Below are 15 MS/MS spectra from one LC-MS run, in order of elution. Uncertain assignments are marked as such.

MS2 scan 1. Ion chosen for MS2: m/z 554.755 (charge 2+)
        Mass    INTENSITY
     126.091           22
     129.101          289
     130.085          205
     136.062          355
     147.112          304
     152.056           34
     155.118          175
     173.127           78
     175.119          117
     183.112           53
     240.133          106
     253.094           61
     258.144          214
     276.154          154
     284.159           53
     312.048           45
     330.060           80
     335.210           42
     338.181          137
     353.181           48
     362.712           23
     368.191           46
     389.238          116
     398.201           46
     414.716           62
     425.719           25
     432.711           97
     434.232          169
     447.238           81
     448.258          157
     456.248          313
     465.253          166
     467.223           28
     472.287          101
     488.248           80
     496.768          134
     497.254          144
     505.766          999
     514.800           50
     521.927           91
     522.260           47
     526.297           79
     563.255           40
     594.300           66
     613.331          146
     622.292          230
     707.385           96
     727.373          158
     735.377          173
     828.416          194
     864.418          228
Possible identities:
#1 S(ph)LTNSHLEK, probability 99%
Formula: C43H74N13O19P | Organism: Homo sapiens
Peak identities:
- parent-H3PO4++, 505.766
- y1+, 147.112
- y1-H2O+, 129.101
- b6-H3PO4+, 622.292
- b8-H3PO4+, 864.418
- y2-H2O+, 258.144
- y1-NH3+, 130.085
- y7+, 828.416
- b7-H3PO4+, 735.377
- y6+, 727.373
- y2+, 276.154
- y5+, 613.331
- internal SHL, 338.181
- y3+, 389.238
- b8-H3PO4++, 432.711
- y4+, 526.297
- y7++, 414.716
- a2+, 253.094
- b2-H3PO4+, 183.112
- b3-H3PO4+, 284.159
- b4-H3PO4+, 398.201
- b7-H3PO4++, 368.191
- internal SHLE, 467.223

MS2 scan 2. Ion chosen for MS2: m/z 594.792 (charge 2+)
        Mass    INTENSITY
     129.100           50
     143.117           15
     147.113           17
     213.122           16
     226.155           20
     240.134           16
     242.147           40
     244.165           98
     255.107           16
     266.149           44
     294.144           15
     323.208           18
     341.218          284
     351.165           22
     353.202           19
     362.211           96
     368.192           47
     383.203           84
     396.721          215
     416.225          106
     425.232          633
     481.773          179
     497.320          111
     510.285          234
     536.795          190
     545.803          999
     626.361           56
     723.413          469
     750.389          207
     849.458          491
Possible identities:
#1 AGLGS(ph)PERPPK, probability 99%
Formula: C48H82N15O18P | Organism: Homo sapiens
Peak identities:
- parent-H3PO4++, 545.803
- y8-H3PO4++, 425.232
- y8-H3PO4+, 849.458
- y6+, 723.413
- y3+, 341.218
- y10-H3PO4++, 510.285
- y7-H3PO4++, 396.721
- b8-H3PO4+, 750.389
- y9-H3PO4++, 481.773
- y4+, 497.320
- y2+, 244.165
- y6++, 362.211
- internal PER, 383.203
- y5+, 626.361
- y1-H2O+, 129.100
- b5-H3PO4+, 368.192
- b3+, 242.147
- y2-H2O+, 226.155
- y6-H2O++, 353.202
- y3-H2O+, 323.208
- y1+, 147.113

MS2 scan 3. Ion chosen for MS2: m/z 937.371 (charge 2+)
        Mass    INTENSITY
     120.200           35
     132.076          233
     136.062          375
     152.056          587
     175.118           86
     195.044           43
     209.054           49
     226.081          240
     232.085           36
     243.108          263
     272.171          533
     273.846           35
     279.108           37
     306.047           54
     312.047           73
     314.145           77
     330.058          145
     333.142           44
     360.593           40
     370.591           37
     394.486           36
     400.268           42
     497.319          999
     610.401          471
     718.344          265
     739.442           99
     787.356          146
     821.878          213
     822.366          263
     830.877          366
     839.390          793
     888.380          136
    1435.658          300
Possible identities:
#1 NQAS(ph)DS(ph)ENEELPKPR, probability 99%
Formula: C69H114N22O35P2 | Organism: Homo sapiens
Peak identities:
- y4+, 497.319
- y2+, 272.171
- y5+, 610.401
- b2+, 243.108
- b2-NH3+, 226.081
- parent-H3PO4++, 888.380
- y6+, 739.442
- y1+, 175.118
- b3+, 314.145
- y3+, 400.268

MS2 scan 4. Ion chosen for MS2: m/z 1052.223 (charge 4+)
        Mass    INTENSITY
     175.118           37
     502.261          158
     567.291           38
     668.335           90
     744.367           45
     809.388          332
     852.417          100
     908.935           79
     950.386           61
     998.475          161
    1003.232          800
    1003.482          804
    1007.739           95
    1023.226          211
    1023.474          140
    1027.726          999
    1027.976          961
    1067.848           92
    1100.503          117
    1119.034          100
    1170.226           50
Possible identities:
#1 SPRPQQDPARPQEPTMPPPETPSEGRQPS(ph)PSPS(ph)PTER, probability 40%
#2 SPRPQQDPARPQEPTMPPPET(ph)PSEGRQPSPSPS(ph)PTER, probability 15%
#3 SPRPQQDPARPQEPTMPPPETPSEGRQPS(ph)PS(ph)PSPTER, probability 10%
#4 SPRPQQDPARPQEPTMPPPETPS(ph)EGRQPSPSPS(ph)PTER, probability 10%
The peaks do not settle the modification site.
Peak identities (first sequence):
- parent-H3PO4++++, 1027.726
- parent-H3PO4++++ M+1, 1027.976
- b7+, 809.388
- y4+, 502.261
- b20++, 1119.034
- y8-H3PO4+, 852.417
- y6-H3PO4+, 668.335
- b16++, 908.935
- y8+, 950.386
- b13++, 744.367
- b10++, 567.291
- y1+, 175.118

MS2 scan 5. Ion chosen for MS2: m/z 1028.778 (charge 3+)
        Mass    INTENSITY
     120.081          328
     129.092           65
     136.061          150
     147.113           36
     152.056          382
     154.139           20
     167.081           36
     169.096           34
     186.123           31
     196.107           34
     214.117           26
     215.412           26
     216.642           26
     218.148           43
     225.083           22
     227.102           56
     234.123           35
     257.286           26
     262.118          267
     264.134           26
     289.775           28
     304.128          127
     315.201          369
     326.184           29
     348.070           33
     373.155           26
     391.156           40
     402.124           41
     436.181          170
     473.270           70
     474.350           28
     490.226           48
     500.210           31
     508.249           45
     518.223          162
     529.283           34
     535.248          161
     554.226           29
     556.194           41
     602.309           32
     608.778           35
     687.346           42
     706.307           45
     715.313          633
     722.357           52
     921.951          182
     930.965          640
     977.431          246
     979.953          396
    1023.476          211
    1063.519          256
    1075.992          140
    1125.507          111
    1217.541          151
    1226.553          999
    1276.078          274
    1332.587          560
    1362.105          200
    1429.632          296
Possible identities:
#1 SSFNVSDVARPEAAGS(ph)PPEEGGC(cam)TEGTPAK, probability 90%
Formula: C124H195N36O52PS | Organism: Homo sapiens
Peak identities:
- y25-H3PO4++, 1226.553
- y14++, 715.313
- y13+, 1332.587
- y3+, 315.201
- immonium F, 120.081
- y14+, 1429.632
- y26-H3PO4++, 1276.078
- internal FN, 262.118
- b10+, 1063.519
- y10+, 977.431
- b4+, 436.181
- b5-NH3+, 518.223
- b5+, 535.248
- y22-H3PO4++, 1075.992
- b3-H2O+, 304.128
- y23-H3PO4++, 1125.507
- y5+, 473.270
- internal PE, 227.102
- y14-H2O++, 706.307
- y2+, 218.148
- y1+, 147.113
- internal FN-CO, 234.123
- internal PA, 169.096
- y6+, 602.309
- internal NV-CO, 186.123
- internal NV, 214.117

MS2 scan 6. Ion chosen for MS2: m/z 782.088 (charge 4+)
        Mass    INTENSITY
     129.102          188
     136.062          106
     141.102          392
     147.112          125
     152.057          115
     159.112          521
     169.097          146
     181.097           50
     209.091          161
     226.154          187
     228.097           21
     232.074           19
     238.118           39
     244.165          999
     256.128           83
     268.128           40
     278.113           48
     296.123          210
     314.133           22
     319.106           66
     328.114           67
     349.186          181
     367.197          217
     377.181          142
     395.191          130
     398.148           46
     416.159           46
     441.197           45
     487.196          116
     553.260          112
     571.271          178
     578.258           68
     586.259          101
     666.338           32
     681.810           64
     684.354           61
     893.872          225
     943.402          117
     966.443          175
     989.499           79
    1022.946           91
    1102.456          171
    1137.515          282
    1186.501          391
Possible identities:
#1 EPSVPASC(cam)AVSATYERS(ph)PS(ph)PAHLPDDPK, probability 15%
#2 EPSVPAS(ph)C(cam)AVSATYERSPS(ph)PAHLPDDPK, probability 10%
#3 EPSVPAS(ph)C(cam)AVSATYERS(ph)PSPAHLPDDPK, probability 10%
#4 EPSVPASC(cam)AVS(ph)ATYERSPS(ph)PAHLPDDPK, probability 5%
The peaks do not settle the modification site.
Peak identities (first sequence):
- y2+, 244.165
- b3-H2O+, 296.123
- y1-H2O+, 129.102
- y2-H2O+, 226.154
- y5+, 571.271
- b2-H2O+, 209.091
- b4-H2O+, 395.191
- y1+, 147.112
- internal PASC(cam)A, 487.196
- y5-H2O+, 553.260
- internal PASC(cam)AV, 586.259
- internal PAS, 256.128
- y9+, 989.499
- internal PDD, 328.114
- internal ASC(cam), 319.106
- y6+, 684.354
- internal PASC(cam), 416.159
- internal LPDD, 441.197
- internal PAS-H2O, 238.118
- y6-H2O+, 666.338
- b3+, 314.133

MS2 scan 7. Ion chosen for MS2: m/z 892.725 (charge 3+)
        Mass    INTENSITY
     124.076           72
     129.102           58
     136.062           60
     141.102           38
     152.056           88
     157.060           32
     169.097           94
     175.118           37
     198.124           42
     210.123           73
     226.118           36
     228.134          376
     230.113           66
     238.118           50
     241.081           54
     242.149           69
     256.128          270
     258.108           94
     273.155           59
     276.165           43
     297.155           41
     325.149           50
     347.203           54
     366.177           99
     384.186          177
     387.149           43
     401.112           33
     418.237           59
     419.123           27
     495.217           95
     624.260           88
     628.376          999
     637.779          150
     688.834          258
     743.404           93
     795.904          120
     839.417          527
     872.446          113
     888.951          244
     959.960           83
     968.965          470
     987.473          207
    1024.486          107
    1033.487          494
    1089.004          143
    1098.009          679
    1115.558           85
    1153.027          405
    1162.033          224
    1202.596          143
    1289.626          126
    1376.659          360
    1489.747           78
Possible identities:
#1 SS(ph)VQEEC(cam)VSTISSSKDEDPLAATR, probability 70%
#2 S(ph)SVQEEC(cam)VSTISSSKDEDPLAATR, probability 30%
The peaks do not settle the modification site.
Organism: Homo sapiens
Peak identities (first sequence):
- y6+, 628.376
- y20++, 1098.009
- y16++, 839.417
- y19++, 1033.487
- y18++, 968.965
- y21-H2O++, 1153.027
- internal VQ, 228.134
- y13+, 1376.659
- b3-H3PO4+, 256.128
- y13++, 688.834
- y17++, 888.951
- y21++, 1162.033
- y9+, 987.473
- b4-H3PO4+, 384.186
- y20-H2O++, 1089.004
- y11+, 1202.596
- y12+, 1289.626
- y15++, 795.904
- y8+, 872.446
- y19-H2O++, 1024.486
- internal QE, 258.108
- y7+, 743.404
- y10+, 1115.558
- y18-H2O++, 959.960
- y14+, 1489.747
- internal QE-CO, 230.113
- y4+, 418.237
- y3+, 347.203
- y2+, 276.165
- internal QEE, 387.149
- y1+, 175.118
- internal EEC(cam)-H2O, 401.112
- b2-H3PO4+, 157.060
- internal EEC(cam), 419.123

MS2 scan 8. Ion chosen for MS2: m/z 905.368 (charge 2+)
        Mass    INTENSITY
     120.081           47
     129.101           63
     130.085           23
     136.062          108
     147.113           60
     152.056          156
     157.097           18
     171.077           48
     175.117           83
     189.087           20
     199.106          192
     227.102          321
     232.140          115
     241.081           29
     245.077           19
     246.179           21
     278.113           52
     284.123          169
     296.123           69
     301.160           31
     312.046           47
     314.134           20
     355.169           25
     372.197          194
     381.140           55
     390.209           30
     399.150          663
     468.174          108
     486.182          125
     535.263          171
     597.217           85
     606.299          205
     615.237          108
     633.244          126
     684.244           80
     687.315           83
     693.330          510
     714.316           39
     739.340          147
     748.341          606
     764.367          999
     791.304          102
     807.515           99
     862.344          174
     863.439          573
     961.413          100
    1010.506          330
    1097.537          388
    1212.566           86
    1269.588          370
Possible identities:
#1 ESPEGDSFVASAYAS(ph)GR, probability 99%
Formula: C73H109N20O32P | Organism: Homo sapiens
Peak identities:
- y8-H3PO4+, 764.367
- internal PEGD, 399.150
- y15-H3PO4++, 748.341
- y9-H3PO4+, 863.439
- y7-H3PO4+, 693.330
- y11-H3PO4+, 1097.537
- y13-H3PO4+, 1269.588
- y10-H3PO4+, 1010.506
- internal PE, 227.102
- y6-H3PO4+, 606.299
- y4-H3PO4+, 372.197
- internal PE-CO, 199.106
- y8+, 862.344
- y5-H3PO4+, 535.263
- internal PEG, 284.123
- y5+, 633.244
- internal PEGDS, 486.182
- y2+, 232.140
- y7+, 791.304
- y9+, 961.413
- y12-H3PO4+, 1212.566
- b6-H2O+, 597.217
- y1+, 175.117
- b7-H2O+, 684.244
- b3-H2O+, 296.123
- immonium F, 120.081
- y3-H3PO4+, 301.160
- a2+, 189.087
- b3+, 314.134

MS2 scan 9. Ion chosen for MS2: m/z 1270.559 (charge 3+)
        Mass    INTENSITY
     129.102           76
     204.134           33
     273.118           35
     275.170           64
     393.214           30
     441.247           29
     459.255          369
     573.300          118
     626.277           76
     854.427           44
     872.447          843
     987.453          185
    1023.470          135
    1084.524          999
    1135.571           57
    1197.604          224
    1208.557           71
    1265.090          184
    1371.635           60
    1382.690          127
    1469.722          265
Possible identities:
#1 KYTLENKEEGS(ph)LS(ph)DTEADAVSGQLPDPTTNPSAGK, probability 30%
#2 KYTLENKEEGS(ph)LSDT(ph)EADAVSGQLPDPTTNPSAGK, probability 15%
#3 KYTLENKEEGSLS(ph)DT(ph)EADAVSGQLPDPTTNPSAGK, probability 15%
The peaks do not settle the modification site.
Peak identities (first sequence):
- y11+, 1084.524
- y9+, 872.447
- y5+, 459.255
- y15+, 1469.722
- y12+, 1197.604
- y14+, 1382.690
- y6+, 573.300
- y1-H2O+, 129.102
- internal PDPTTN, 626.277
- y3+, 275.170
- b9+, 1135.571
- y9-H2O+, 854.427
- internal SGQ, 273.118
- y2+, 204.134
- b3+, 393.214
- y5-H2O+, 441.247

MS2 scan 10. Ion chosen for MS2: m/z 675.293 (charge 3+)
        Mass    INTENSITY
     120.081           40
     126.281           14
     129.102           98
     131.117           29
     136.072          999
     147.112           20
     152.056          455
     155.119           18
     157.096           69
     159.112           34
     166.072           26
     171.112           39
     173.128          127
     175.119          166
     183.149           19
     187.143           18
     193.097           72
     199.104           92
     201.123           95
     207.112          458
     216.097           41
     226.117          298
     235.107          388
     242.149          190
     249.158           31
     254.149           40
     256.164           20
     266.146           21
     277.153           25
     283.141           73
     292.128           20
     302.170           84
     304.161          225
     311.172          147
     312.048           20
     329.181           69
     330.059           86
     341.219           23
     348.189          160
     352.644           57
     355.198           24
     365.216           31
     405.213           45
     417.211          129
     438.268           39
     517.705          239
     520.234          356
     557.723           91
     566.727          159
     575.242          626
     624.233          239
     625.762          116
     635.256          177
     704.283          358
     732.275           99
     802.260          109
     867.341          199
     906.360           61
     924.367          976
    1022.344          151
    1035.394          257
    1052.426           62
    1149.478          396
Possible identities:
#1 AYLQSITPQGYS(ph)DSEER, probability 99%
Formula: C83H127N22O35P | Organism: Homo sapiens
Peak identities:
- y8-H3PO4+, 924.367
- y10-H3PO4++, 575.242
- a2+, 207.112
- y10-H3PO4+, 1149.478
- b2+, 235.107
- y6-H3PO4+, 704.283
- y4+, 520.234
- internal PQ, 226.117
- y10++, 624.233
- y2+, 304.161
- y7-H3PO4+, 867.341
- internal LQ, 242.149
- y5+, 635.256
- y1+, 175.119
- b3+, 348.189
- y8+, 1022.344
- internal LQS-H2O, 311.172
- internal SI-CO, 173.128
- y11-H3PO4++, 625.762
- y6+, 802.260
- internal SI, 201.123
- internal SIT, 302.170
- internal PQG, 283.141
- internal LQS, 329.181
- y9-H3PO4+, 1052.426
- y6-H3PO4++, 352.644
- internal YLQ, 405.213
- internal QS, 216.097
- internal YL-CO, 249.158
- internal YL, 277.153

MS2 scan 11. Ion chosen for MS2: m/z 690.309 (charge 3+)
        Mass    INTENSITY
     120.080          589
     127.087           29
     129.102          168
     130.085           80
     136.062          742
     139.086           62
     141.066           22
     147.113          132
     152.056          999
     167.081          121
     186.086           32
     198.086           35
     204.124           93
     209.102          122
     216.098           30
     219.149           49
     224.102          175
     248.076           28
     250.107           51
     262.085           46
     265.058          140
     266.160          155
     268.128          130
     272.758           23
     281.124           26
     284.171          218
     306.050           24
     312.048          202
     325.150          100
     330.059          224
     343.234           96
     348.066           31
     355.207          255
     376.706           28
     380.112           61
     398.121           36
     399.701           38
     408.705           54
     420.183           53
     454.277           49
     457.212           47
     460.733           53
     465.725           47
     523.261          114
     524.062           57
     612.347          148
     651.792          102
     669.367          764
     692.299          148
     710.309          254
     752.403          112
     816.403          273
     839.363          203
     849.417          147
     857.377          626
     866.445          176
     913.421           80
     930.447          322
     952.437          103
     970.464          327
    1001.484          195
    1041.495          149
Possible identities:
#1 S(ph)PTGPSNSFLANM(ox)GGTVAHK, probability 98%
Formula: C84H134N25O32PS | Organism: Homo sapiens
Peak identities:
- y7+, 669.367
- b9-H3PO4+, 857.377
- immonium F, 120.080
- b10-H3PO4+, 970.464
- y9+, 930.447
- y8+, 816.403
- y3+, 355.207
- b8-H3PO4+, 710.309
- y2+, 284.171
- y10+, 1001.484
- y9-CH4SO+, 866.445
- y1-H2O+, 129.102
- y2-H2O+, 266.160
- b11-H3PO4+, 1041.495
- y6+, 612.347
- b2+, 265.058
- y1+, 147.113
- b3-H3PO4+, 268.128
- internal AH, 209.102
- b2-H3PO4+, 167.081
- y8-CH4SO+, 752.403
- b4-H3PO4+, 325.150
- y1-NH3+, 130.085
- y9-NH3+, 913.421
- y8++, 408.705
- y4+, 454.277
- y9-NH3++, 457.212
- y9++, 465.725
- internal NM(ox), 262.085
- y8-H2O++, 399.701
- internal GGT-H2O, 198.086
- internal AN, 186.086
- internal GGT, 216.098
- y8-CH4SO++, 376.706

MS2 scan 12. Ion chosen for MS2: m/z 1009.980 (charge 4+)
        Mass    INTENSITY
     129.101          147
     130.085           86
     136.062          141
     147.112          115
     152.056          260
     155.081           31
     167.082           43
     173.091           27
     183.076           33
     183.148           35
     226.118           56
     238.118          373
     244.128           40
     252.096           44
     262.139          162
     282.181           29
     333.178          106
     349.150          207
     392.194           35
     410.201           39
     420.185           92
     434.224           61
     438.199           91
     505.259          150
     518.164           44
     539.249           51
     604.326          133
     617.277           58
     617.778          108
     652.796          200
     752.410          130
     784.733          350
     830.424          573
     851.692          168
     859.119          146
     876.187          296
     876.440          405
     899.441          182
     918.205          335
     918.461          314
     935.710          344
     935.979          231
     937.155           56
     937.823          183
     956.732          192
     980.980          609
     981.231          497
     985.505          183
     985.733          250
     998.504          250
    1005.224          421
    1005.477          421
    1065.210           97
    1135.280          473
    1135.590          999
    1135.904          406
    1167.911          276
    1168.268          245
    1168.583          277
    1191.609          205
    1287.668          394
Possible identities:
#1 EAS(ph)PAPLAQGEPGREDLPTRLPALGEAHVS(ph)PEVATADK, probability 90%
Formula: C167H272N48O64P2 | Organism: Homo sapiens
Peak identities:
- y8+, 830.424
- parent-H2O++++, 1005.477
- y22+++, 784.733
- y35++++, 918.205
- y35++++ M+1, 918.461
- y33+++, 1167.911
- y10-H3PO4+, 998.504
- y12++, 652.796
- y9-H3PO4+, 899.441
- y2+, 262.139
- y5+, 505.259
- y1-H2O+, 129.101
- y6+, 604.326
- y1+, 147.112
- y3+, 333.178
- b5-H3PO4+, 438.199
- y1-NH3+, 130.085
- y4+, 434.224
- y11++, 617.277
- b5-H2O+, 518.164
- y2-H2O+, 244.128
- b2-H2O+, 183.076
- internal APL, 282.181
- a2+, 173.091

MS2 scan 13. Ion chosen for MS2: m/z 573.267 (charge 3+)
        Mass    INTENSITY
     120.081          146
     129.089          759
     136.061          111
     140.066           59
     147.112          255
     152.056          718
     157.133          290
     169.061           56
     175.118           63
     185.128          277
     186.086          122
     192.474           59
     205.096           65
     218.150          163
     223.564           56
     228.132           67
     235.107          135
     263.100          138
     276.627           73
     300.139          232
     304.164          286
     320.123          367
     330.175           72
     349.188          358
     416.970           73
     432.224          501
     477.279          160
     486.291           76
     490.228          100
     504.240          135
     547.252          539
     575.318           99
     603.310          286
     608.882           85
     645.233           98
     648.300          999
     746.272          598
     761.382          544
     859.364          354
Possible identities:
#1 LADFGVAGQLTDT(ph)MAK, probability 99%
Formula: C71H117N18O27PS
Peak identities:
- y6-H3PO4+, 648.300
- y6+, 746.272
- y7-H3PO4+, 761.382
- y5-H3PO4+, 547.252
- y4-H3PO4+, 432.224
- internal DFG, 320.123
- y3+, 349.188
- y7+, 859.364
- a2+, 157.133
- b6+, 603.310
- internal FGV, 304.164
- b2+, 185.128
- y1+, 147.112
- y2+, 218.150
- immonium F, 120.081
- internal DF, 263.100
- internal DF-CO, 235.107
- b5+, 504.240
- internal GQ, 186.086
- a6+, 575.318
- y5+, 645.233
- internal GVA, 228.132
- internal FG, 205.096

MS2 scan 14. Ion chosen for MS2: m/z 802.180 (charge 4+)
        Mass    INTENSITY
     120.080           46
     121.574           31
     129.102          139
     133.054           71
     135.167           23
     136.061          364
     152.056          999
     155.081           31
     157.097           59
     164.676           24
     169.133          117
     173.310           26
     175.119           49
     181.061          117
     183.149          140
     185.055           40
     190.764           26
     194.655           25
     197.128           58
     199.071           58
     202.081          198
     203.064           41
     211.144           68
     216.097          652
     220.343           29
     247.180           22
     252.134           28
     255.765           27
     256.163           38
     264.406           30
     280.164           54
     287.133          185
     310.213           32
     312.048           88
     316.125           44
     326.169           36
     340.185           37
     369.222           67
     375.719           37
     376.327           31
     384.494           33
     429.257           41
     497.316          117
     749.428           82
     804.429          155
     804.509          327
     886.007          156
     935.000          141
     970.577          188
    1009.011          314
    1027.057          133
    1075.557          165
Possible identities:
#1 NSNPVIAELSQAINSGTLLSKPS(ph)PPLPPKR, probability 85%
Formula: C138H234N39O46P | Organism: Homo sapiens
Peak identities:
- y7+, 804.509
- b2+, 202.081
- y9-H3PO4+, 970.577
- internal SQA, 287.133
- y17-H3PO4++, 886.007
- y17++, 935.000
- y19++, 1027.057
- y4+, 497.316
- y1+, 175.119
- b3+, 316.125
- b2-NH3+, 185.055
- internal PVI, 310.213

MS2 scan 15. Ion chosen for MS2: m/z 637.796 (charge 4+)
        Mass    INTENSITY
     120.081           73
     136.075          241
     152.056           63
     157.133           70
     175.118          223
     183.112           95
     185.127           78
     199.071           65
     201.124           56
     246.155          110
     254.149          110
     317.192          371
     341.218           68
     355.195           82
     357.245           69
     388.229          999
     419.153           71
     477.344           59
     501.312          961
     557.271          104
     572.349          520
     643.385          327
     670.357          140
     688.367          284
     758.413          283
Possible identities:
#1 LSAITMALQYGSES(ph)EEDAALAAAR, probability 40%
#2 LSAITMALQYGS(ph)ESEEDAALAAAR, probability 35%
#3 LS(ph)AITMALQYGSESEEDAALAAAR, probability 5%
#4 LSAITMALQY(ph)GSESEEDAALAAAR, probability 5%
The peaks do not settle the modification site.
Organism: Homo sapiens
Peak identities (first sequence):
- y4+, 388.229
- y5+, 501.312
- y6+, 572.349
- y3+, 317.192
- y7+, 643.385
- b7+, 688.367
- y8+, 758.413
- immonium Y, 136.075
- y1+, 175.118
- b7-H2O+, 670.357
- y2+, 246.155
- b3-H2O+, 254.149
- b2-H2O+, 183.112
- internal AI, 185.127
- internal AI-CO, 157.133
- b2+, 201.124

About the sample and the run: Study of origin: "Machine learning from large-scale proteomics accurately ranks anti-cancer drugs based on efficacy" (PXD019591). Species: Homo sapiens. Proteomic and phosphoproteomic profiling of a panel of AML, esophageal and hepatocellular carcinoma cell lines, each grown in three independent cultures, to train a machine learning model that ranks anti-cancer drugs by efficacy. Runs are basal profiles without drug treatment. Recorded for this sample: material: cancer cell line. Proteins were proteolysed with trypsin. The experiment used Q Exactive Plus as its mass spectrometer.